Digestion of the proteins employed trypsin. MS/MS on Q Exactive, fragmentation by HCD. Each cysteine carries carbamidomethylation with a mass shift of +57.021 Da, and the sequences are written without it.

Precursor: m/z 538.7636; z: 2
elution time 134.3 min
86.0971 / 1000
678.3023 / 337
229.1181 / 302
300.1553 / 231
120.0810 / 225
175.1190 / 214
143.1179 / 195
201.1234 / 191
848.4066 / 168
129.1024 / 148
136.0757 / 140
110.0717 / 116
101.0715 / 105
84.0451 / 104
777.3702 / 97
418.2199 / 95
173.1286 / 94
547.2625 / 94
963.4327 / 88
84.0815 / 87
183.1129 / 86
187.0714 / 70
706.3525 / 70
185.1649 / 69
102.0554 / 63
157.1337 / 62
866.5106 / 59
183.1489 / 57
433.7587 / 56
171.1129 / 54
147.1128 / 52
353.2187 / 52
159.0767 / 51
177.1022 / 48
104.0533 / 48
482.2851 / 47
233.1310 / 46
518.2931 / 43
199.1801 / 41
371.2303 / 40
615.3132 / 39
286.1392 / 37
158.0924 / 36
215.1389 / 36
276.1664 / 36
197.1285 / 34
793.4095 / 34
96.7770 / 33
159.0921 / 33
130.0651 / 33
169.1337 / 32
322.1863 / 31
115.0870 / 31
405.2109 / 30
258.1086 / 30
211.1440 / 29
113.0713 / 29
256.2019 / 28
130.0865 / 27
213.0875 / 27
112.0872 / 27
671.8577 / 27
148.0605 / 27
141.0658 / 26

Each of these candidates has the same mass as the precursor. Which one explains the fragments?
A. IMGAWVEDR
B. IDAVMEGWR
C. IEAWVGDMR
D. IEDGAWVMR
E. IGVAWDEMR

B; IDAVMEGWR.

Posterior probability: 99%
What each peak is: 84.0451 imm E-H2O | 86.0971 imm L/I | 102.0554 imm E | 104.0533 imm M | 112.0872 imm R-NH3 | 143.1179 internal AV-CO | 158.0924 y1-NH3 | 159.0767 internal DA-CO | 159.0921 imm W | 171.1129 internal AV | 175.1190 y1 | 187.0714 internal DA | 201.1234 a2 | 229.1181 b2 | 286.1392 internal DAV | 300.1553 b3 | 418.2199 y3 | 547.2625 y4 | 678.3023 y5 | 777.3702 y6 | 848.4066 y7 | 963.4327 y8